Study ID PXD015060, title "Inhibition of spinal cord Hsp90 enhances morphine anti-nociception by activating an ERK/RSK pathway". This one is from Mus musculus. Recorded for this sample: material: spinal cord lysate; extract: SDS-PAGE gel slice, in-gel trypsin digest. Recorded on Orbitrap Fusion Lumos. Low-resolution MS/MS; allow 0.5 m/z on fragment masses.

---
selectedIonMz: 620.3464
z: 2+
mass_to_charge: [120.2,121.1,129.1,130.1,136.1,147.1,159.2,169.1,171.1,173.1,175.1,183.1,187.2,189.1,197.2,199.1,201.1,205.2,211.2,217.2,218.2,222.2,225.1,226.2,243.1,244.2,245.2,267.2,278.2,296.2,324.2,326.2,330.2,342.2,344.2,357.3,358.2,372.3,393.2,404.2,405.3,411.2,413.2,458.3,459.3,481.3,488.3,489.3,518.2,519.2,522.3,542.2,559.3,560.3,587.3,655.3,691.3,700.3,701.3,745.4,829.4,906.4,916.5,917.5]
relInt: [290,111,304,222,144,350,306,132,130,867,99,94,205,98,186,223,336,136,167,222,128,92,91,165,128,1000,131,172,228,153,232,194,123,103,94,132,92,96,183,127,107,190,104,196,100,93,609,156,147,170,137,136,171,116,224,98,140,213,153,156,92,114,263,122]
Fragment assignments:
y1: 147.1
y2: 244.2
y3: 357.3
y4: 458.3
y5: 587.3
y6: 700.3
y7: 829.4
y8: 916.5
b2: 225.1
b3: 324.2
b4: 411.2
y1-H2O: 129.1
y2-H2O: 226.2
b4-H2O: 393.2
b5-H2O: 522.3
a2: 197.2
a3: 296.2
y8 isotope: 917.5
Best hit: (-17.03)-QLVSELETLPK
P(correct): 99%
PTMs: ammonia loss on the N-terminus | Elemental formula: C56H94N12O19 | Precursor error: +2.0 ppm | Explained intensity: 34% | Cleavages seen: 9 of 10 | Neutral mass: 1238.678 Da | Order not shown by the fragments: Q1-L2